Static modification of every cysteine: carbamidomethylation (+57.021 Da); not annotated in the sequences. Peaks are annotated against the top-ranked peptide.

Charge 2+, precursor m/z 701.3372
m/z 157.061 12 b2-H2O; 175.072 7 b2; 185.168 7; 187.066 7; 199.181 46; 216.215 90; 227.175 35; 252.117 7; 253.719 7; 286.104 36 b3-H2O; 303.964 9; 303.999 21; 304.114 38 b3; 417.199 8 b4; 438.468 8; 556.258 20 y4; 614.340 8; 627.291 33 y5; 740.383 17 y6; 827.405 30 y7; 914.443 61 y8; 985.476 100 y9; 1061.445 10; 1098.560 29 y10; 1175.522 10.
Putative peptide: SSEIASSIASYMR
Probability: 0.99
Modifications: none
Elemental formula: C58H96N16O22S
Calculated mass: 1400.6606 Da
Mass error: -0.5 ppm
Backbone bonds with an ion: 8 of 12
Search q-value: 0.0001
Measured neutral mass: 1400.660 Da
Residues whose order the peaks leave open: S10-R13

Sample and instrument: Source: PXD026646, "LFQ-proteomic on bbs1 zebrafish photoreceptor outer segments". This sample is of Danio rerio origin. The sample: material: photoreceptor outer segments (retina); genotype: bbs1 knockout; time: adult, 5 months; extract: sucrose gradient enriched outer segments. Enzyme used for proteolysis: trypsin. Run on Q Exactive HF, fragmented with HCD.